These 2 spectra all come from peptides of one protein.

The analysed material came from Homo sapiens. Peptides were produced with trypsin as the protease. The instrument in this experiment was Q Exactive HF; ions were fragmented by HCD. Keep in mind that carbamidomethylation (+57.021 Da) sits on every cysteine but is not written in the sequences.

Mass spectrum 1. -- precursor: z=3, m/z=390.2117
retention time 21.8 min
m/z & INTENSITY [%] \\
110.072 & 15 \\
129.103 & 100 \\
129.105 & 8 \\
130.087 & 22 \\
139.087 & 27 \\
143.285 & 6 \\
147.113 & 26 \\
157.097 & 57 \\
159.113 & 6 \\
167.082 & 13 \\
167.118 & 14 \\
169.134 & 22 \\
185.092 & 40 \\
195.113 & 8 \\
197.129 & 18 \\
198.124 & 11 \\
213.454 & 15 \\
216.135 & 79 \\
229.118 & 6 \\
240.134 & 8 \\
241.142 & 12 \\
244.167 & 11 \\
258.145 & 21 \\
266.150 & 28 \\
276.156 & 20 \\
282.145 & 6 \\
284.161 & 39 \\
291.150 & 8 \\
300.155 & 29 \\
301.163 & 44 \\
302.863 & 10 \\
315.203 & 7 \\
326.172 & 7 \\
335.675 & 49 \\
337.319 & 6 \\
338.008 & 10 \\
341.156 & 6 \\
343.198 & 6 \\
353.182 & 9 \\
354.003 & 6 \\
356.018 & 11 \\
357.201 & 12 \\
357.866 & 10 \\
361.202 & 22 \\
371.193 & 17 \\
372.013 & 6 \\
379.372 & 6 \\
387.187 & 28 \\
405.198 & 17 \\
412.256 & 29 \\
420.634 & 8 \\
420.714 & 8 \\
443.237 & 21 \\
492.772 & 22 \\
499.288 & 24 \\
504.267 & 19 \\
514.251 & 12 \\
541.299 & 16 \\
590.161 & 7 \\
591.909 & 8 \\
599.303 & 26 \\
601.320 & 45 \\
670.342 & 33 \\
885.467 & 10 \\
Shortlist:
* SPVSKS(-18.01)PVEEK | 0.85
* other | 0.15
Peak labels: 129.103: y1-H2O, 130.087: y1-NH3, 147.113: y1, 157.097: a2, 167.082: b2-H2O, 169.134: internal PV-CO, 185.092: b2, 197.129: internal PV, 198.124: internal KS(-18.01), 216.135: internal SK, 229.118: internal VE, 241.142: b5-H2O++, 258.145: y2-H2O, 266.150: b3-H2O, 276.156: y2, 284.161: b3, 301.163: y5++, 315.203: internal VSK, 326.172: internal PVE, 335.675: y6++, 343.198: a4, 353.182: b4-H2O, 361.202: y10+++, 371.193: b4, 387.187: y3-H2O, 405.198: y3, 412.256: internal PVSK, 443.237: y8++, 492.772: y9++, 499.288: b5, 504.267: y4, 541.299: y10++, 601.320: y5, 670.342: y6, 885.467: y8

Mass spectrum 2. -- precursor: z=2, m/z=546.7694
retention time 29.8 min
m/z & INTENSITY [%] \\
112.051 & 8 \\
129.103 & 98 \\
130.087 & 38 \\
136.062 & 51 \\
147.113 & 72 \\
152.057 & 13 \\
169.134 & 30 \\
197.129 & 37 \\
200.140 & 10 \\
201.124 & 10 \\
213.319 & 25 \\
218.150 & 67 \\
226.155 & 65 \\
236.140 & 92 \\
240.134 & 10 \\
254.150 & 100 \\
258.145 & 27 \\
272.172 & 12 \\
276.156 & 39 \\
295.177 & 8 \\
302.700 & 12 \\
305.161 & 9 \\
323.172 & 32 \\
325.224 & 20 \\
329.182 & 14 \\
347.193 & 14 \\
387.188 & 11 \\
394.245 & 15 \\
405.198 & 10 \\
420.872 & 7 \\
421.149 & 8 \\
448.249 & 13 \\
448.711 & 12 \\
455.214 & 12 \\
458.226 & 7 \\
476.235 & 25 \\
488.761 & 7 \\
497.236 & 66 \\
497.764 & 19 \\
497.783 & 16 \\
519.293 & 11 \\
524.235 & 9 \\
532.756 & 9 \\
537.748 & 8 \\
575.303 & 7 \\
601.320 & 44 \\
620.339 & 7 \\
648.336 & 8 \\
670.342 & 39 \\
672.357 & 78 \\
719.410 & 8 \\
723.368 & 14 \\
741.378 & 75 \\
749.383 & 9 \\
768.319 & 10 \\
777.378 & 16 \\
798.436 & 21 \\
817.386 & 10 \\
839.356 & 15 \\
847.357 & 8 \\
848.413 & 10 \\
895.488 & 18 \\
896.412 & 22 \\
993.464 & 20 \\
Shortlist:
* VPKS(+79.97)PVEEK | 0.99
Peak labels: 129.103: y1-H2O, 130.087: y1-NH3, 147.113: y1, 169.134: a2, 197.129: b2, 258.145: y2-H2O, 276.156: y2, 325.224: b3, 387.188: y3-H2O, 394.245: b4-H3PO4, 405.198: y3, 448.249: y8-H3PO4++, 448.711: y7++, 455.214: internal PVEE, 497.236: y8++, 497.783: parent-H3PO4++, 601.320: y5, 719.410: b7-H3PO4, 768.319: y6, 798.436: y7-H3PO4, 817.386: b7, 895.488: y8-H3PO4, 896.412: y7, 993.464: y8

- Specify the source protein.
  Neurofilament medium polypeptide (NEFM, P07197).

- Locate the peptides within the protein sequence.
  VPKSPVEEK (617-625), SPVSKSPVEEK (667-677).

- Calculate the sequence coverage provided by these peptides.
  A total of 20 of 916 residues (2%).